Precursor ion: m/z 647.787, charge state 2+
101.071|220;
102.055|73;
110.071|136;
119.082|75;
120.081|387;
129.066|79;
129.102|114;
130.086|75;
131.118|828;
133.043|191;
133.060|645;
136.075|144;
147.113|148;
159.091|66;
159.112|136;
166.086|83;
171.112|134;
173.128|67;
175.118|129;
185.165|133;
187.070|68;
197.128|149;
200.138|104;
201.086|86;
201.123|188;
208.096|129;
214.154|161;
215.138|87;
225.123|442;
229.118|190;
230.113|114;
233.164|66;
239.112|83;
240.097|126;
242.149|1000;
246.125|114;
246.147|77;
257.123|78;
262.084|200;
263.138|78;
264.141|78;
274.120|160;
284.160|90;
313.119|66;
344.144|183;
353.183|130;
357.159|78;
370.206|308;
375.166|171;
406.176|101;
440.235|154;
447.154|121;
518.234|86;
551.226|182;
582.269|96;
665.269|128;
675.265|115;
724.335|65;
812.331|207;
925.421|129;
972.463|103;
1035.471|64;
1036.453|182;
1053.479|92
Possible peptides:
1. VEDMAELTC(cam)LN | 80%
Precursor neutral mass: 1293.559 Da
Ion assignments:
y1 133.060
imm. C(cam) 133.043
b2 229.118
a2 201.123
b3 344.144
b6 675.265
y3 406.176
y2 246.147
imm. E 102.055

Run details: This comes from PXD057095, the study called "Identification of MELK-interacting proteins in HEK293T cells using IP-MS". Sampled organism(s): Homo sapiens. Sample details: strain: HEK293T; material: cell lysate; extract: anti-FLAG immunoprecipitate, 3×FLAG peptide eluate; time: 48 h after transfection. Digestion protease: trypsin. For these measurements the instrument was Q Exactive HF and fragmentation was done by HCD.